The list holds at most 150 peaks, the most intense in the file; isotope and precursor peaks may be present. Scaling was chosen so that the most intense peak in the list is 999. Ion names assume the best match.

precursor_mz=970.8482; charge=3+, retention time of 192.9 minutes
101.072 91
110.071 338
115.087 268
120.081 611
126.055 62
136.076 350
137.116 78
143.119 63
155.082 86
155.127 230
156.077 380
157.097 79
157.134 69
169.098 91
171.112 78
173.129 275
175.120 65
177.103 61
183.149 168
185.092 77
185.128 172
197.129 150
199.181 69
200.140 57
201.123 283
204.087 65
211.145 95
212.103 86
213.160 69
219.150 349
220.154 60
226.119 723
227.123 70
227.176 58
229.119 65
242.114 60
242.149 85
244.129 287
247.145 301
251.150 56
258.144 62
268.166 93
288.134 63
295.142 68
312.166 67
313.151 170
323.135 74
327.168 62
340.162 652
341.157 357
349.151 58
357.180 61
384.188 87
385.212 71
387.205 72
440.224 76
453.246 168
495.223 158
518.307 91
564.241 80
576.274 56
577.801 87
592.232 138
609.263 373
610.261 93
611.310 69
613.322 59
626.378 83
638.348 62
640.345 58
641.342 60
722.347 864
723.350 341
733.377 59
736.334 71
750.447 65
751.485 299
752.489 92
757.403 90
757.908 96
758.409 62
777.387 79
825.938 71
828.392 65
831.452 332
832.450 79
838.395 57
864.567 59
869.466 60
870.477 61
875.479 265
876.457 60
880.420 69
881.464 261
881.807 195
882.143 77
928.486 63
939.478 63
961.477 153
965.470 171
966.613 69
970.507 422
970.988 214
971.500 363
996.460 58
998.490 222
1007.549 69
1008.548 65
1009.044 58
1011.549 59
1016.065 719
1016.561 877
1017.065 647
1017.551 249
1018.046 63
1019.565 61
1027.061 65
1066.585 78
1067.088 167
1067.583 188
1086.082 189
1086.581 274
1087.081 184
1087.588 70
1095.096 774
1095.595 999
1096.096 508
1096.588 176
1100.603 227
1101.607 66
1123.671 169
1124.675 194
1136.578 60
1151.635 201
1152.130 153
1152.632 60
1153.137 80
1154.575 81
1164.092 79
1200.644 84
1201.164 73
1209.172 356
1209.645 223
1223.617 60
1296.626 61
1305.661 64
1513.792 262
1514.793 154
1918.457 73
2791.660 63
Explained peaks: 1095.595 is y21(2+)+i; 1016.561 is y19(2+)+i; 722.347 is b7; 1095.096 is y21(2+); 1016.065 is y19(2+); 340.162 is internal PQN; 1017.065 is y19(2+)+2i; 1096.096 is y21(2+)+2i; 156.077 is y1; 609.263 is b6; 341.157 is y3; 723.350 is b7+i; 110.071 is imm. H; 1086.581 is y21-17(2+); 1513.792 is y14; 1151.635 is y22(2+); 1086.082 is y21-18(2+); 1067.583 is y20(2+)+2i; 1087.081 is y21-17(2+)+i; 313.151 is internal SPQ; 453.246 is internal PQNL; 1067.088 is y20(2+)+i; 495.223 is b5; 1514.793 is y14+i; 1152.130 is y22(2+)+i; 592.232 is b6-17; 757.908 is y14(2+)+i; 268.166 is internal PGL; 610.261 is b6+i; 101.072 is imm. Q; 518.307 is internal PGLLH; 757.403 is y14(2+); 384.188 is internal ASPQ; 212.103 is y4-17(2+); 155.082 is a2; 1153.137 is y22(2+)+3i; 1066.585 is y20(2+); 440.224 is y4; 825.938 is y15(2+); 1087.588 is y21-17(2+)+2i; 880.420 is b9; 295.142 is internal SPQ-18; 312.166 is y6-17(2+); 327.168 is internal PQT; 758.409 is y14(2+)+2i; 242.114 is a3; 1152.632 is y22(2+)+2i; 349.151 is b4-18; 640.345 is y6
Potential peptides: {"[-17.0265]-QASPQNLGTPGLLHPQTSPLLHSLVGQH": "probable, 90%"}
PTMs: cyclisation to pyroglutamate on the N-terminus
Theoretical neutral mass: 2909.5148 Da
Matched intensity: 47%
Source protein: Multifunctional protein CAD (CAD, P27708)
Position in protein: 1898-1925
Precursor neutral mass: 2909.523 Da
Order not fixed by the main ion series: Q1-Q5, P10-L13, P15-H22, S23-L24, G26-Q27

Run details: The sample was sourced from Homo sapiens. Recorded for this sample: material: formalin-fixed paraffin-embedded tumor tissue; clinical group: diffuse large B-cell lymphoma; mixed: patient tumor and super-SILAC cell line standard; extract: tryptic peptides, strong anion exchange fractionation. Tandem mass spectra were obtained by HCD.